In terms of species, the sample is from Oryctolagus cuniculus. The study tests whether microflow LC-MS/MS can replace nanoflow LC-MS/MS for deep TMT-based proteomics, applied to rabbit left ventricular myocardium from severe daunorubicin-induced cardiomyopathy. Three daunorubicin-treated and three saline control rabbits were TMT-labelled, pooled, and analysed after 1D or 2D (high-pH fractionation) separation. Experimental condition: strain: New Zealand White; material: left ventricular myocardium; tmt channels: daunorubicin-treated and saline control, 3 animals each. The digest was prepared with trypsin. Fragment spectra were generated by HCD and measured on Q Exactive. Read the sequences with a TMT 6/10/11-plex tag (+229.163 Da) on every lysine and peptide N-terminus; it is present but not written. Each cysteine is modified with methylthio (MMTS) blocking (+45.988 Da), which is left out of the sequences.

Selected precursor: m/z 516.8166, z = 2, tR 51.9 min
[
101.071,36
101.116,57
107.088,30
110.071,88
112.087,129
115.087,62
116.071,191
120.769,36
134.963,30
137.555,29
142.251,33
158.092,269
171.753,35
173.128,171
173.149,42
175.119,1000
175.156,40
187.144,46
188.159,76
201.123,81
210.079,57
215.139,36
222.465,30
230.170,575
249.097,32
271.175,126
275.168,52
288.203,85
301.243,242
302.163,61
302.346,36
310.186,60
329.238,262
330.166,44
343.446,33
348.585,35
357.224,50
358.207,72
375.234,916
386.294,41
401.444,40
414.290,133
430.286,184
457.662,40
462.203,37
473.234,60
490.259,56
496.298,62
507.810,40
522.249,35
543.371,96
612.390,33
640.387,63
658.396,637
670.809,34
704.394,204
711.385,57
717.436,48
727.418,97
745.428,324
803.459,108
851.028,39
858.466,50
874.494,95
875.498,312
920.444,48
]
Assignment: VTLDSLR
Confidence: 99%
Not ruled out: n/a
Error: +0.8 ppm | Share of listed intensity explained: 72% | Bond coverage: 6 of 6 | Source protein: Integrin alpha-1 (ITGA1, G1T169) | Precursor neutral mass: 1031.619 Da
Fragment annotation: 175.12 [y1]; 375.23 [y3]; 658.40 [b4]; 230.17 [tag ion]; 745.43 [b5]; 158.09 [y1-NH3]; 329.24 [b1]; 301.24 [a1]; 704.39 [y6]; 430.29 [b2]; 173.13 [internal SL-CO]; 112.09 [imm R-NH3]; 271.18 [y2-NH3]; 727.42 [b5-H2O]; 543.37 [b3]; 288.20 [y2]; 201.12 [internal SL]; 358.21 [y3-NH3]; 640.39 [b4-H2O]; 473.23 [y4-NH3]; 490.26 [y4]; 357.22 [y3-H2O]; 717.44 [a5]; 187.14 [internal TL-CO]; 330.17 [internal TLD]; 507.81 [precursor-H2O^2+]; 215.14 [internal TL]